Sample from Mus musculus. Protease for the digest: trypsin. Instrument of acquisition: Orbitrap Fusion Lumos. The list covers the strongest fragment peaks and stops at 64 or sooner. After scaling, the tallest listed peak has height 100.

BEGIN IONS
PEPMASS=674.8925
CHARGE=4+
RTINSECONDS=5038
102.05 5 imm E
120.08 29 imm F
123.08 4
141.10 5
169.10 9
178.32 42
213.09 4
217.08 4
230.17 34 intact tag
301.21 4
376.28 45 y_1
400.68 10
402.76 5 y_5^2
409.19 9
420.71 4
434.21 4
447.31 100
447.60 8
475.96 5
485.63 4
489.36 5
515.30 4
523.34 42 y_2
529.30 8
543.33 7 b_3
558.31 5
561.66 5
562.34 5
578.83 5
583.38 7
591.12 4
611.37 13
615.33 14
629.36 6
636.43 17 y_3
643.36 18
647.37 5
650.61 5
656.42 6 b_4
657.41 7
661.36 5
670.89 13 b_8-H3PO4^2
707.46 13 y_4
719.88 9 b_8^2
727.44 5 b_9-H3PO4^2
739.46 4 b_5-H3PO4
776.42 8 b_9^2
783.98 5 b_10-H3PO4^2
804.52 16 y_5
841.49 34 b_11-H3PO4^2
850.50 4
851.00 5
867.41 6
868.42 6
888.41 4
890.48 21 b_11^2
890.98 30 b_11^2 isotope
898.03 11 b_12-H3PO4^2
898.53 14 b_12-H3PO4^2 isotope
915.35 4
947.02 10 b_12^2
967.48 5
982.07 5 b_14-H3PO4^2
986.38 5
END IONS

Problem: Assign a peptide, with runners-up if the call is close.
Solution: (tmt)-ELALT(ph)EK(tmt)DIIDLPALFK(tmt) [confident, 99%]